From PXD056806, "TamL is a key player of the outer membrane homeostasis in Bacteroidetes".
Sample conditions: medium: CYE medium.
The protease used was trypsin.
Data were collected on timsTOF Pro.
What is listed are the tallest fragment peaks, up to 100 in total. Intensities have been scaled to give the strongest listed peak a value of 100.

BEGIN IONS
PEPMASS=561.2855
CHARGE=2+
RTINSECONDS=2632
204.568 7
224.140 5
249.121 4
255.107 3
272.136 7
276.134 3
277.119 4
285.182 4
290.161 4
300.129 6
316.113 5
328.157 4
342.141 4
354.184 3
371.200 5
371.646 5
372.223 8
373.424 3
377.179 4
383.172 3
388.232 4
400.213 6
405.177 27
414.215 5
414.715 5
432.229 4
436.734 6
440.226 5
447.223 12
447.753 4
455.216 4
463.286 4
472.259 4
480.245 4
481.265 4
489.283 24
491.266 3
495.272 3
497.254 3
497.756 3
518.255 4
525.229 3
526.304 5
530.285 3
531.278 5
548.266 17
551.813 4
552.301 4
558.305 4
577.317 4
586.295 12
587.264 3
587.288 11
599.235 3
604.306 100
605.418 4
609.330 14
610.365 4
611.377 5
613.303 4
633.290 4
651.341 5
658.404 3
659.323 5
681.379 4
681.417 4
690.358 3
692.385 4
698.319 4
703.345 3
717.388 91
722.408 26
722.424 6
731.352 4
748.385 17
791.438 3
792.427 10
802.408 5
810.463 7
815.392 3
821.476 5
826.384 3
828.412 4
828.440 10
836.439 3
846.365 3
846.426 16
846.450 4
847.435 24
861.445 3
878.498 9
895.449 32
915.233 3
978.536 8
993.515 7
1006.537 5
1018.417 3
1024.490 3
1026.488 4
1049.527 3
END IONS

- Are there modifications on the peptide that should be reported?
  No reportable modification.

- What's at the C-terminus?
  Arginine, written R.

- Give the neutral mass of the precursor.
  The value is 1120.556 Da, the product of (m/z − 1.00728) and 2.

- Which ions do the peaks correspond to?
  388.232	y3 +VNR
489.283	y4 +T
604.306	y5 +D
717.388	y6 +I
846.426	y7 +E
993.515	y8 +F
497.254	y8²⁺
276.134	b3 +AGF
405.177	b4 +E
518.255	b5 +I
633.290	b6 +D
272.136	y2-NH3
371.200	y3-NH3
472.259	y4-NH3
586.295	y5-H2O
587.288	y5-NH3
828.412	y7-H2O
414.715	y7-H2O²⁺
815.392	b8-H2O
377.179	a4
277.119	internal-FE
447.223	internal-GFEI
497.756	y8²⁺+i

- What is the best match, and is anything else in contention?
  AGFEIDTVNR
Confidence in the match: 99%